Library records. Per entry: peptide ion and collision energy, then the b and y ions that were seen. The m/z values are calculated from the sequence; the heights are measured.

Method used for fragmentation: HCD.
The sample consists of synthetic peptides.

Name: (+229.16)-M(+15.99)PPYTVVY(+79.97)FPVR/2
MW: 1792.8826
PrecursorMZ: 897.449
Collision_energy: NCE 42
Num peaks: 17
175.119 100 y1
274.187 5 y2
371.240 50 y3
377.206 67 b1
474.258 3 b2
518.309 26 y4
709.349 10 y11++
734.374 3 b4
761.338 20 y5
835.422 6 b5
860.407 28 y6
934.491 6 b6
959.475 25 y7
1060.523 25 y8
1223.586 19 y9
1320.639 26 y10
1417.692 23 y11

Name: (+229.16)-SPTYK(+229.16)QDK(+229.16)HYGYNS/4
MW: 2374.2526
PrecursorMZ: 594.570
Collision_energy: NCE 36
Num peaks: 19
106.050 3 y1
220.093 8 y2
317.202 7 b1
383.156 2 y3
440.178 1 y4
515.303 4 b3
518.316 8 b5++
545.994 56 b8+++
549.282 6 y7++
582.345 35 b6++
591.680 100 b9+++
603.241 3 y5
639.858 39 b7++
646.035 14 b10+++
665.042 19 b11+++
678.366 1 b4
687.026 3 y13+++
719.396 8 b12+++
757.411 6 b13+++

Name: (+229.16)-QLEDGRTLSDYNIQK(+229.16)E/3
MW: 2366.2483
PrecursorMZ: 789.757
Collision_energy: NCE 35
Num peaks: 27
148.060 1 y1
358.229 36 b1
464.756 14 b6++
471.313 14 b2
505.318 34 y2
515.280 6 b7++
571.822 2 b8++
600.355 18 b3
633.377 32 y3
672.852 100 b10++
715.382 69 b4
746.461 15 y4
754.383 6 b11++
772.404 5 b5
798.433 2 y11++
811.405 23 b12++
826.944 65 y12++
860.504 12 y5
867.947 6 b13++
884.457 8 y13++
931.976 6 b14++
948.979 3 y14++
1005.521 12 y15++
1023.567 33 y6
1138.594 3 y7
1225.626 4 y8
1344.696 3 b10

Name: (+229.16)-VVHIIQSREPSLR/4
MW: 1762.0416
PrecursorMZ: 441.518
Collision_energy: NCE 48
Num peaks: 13
175.119 30 y1
236.648 1 y4++
283.187 7 b3++
288.203 3 y2
329.239 100 b1
375.235 4 y3
422.735 2 y7++
428.307 73 b2
472.288 26 y4
486.765 2 y8++
543.307 4 y9++
565.366 15 b3
601.330 3 y5

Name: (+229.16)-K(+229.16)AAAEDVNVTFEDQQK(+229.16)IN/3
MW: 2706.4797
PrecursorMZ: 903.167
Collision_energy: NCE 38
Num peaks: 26
133.061 2 y1
294.218 2 b1++
329.736 2 b2++
365.255 5 b3++
400.773 5 b4++
465.295 9 b5++
522.808 100 b6++
572.342 28 b7++
587.428 5 b1
603.403 8 y3
629.364 69 b8++
658.465 2 b2
678.898 9 b9++
729.422 4 b10++
731.461 4 y4
800.539 2 b4
859.520 4 y5
929.582 2 b5
974.547 4 y6
1044.609 11 b6
1103.589 4 y7
1143.677 3 b7
1250.658 3 y8
1257.720 5 b8
1351.706 2 y9
1356.789 1 b9